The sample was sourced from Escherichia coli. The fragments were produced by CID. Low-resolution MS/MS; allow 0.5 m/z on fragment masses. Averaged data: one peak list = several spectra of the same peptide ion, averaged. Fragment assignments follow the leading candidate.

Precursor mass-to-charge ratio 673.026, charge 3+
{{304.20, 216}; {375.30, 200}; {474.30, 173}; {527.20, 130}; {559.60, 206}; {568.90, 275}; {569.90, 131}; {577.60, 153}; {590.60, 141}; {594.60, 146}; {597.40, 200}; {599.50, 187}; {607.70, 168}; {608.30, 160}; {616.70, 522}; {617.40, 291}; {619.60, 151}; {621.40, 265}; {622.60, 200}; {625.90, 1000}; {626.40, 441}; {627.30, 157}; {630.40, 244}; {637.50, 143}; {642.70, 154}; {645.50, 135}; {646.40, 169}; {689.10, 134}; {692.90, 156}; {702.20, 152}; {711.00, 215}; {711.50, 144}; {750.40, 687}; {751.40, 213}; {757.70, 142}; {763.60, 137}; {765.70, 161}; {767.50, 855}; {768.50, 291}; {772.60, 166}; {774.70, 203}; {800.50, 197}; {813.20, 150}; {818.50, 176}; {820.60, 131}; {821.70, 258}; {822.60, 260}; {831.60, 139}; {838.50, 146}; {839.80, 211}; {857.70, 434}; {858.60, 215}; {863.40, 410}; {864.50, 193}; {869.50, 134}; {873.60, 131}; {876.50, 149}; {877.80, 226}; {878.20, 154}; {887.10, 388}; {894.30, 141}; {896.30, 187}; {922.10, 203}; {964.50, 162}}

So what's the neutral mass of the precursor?
2016.056 Da, from (m/z − 1.00728) × 3.

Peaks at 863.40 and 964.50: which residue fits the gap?
The residue mass of threonine (T) is 101.05, which matches the gap of 101.10.

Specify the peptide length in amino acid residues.
It has 18 residues.

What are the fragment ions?
304.20 y2+
375.30 y3+
474.30 y4+
590.60 y10++
597.40 b5+
621.40 y5+
625.90 y11++
711.00 y13++
750.40 y6+
751.40 y6+ iso1
767.50 b7+
768.50 b7+ iso1
772.60 b14++
831.60 y15++
838.50 b8+
857.70 b16++
863.40 y7+
864.50 y7+ iso1
887.10 y16-H2O++
922.10 b17++
964.50 y8+

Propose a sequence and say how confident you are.
LLELQGIANTTLEM(+15.99)VAER, 99%

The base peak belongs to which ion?
m/z 625.90 is assigned as y11++, that is, the last 11 residues (ANTTLEMVAER), charge 2+.

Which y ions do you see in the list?
y2, y3, y4, y5, y6, y7, y8, y10, y11, y13 and y15.